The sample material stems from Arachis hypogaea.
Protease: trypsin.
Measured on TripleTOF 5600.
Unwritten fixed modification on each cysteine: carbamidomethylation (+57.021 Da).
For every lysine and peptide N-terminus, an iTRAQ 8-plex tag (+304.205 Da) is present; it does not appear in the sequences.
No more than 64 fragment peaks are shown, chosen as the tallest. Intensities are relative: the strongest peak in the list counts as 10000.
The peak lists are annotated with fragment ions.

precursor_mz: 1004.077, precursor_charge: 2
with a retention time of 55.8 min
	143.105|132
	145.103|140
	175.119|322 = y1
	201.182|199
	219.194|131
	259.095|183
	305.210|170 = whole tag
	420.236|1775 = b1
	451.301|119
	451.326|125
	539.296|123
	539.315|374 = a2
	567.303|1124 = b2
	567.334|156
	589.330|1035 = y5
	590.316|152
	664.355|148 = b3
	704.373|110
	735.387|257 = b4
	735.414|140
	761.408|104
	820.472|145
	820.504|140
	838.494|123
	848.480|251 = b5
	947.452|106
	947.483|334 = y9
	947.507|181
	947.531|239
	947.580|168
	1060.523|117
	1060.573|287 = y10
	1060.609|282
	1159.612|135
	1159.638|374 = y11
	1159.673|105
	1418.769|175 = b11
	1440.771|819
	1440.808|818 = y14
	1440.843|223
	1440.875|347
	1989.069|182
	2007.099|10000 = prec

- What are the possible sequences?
  1. DFPAIVIGSVDATLER (prob. 0.99)

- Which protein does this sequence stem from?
  Beta-adaptin-like protein (Ahy_A03g016193, A0A445E2J5), residues 807 to 822; it is shared, with other genes numbering 1.

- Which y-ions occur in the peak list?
  y1, y5, y9, y10, y11 and y14.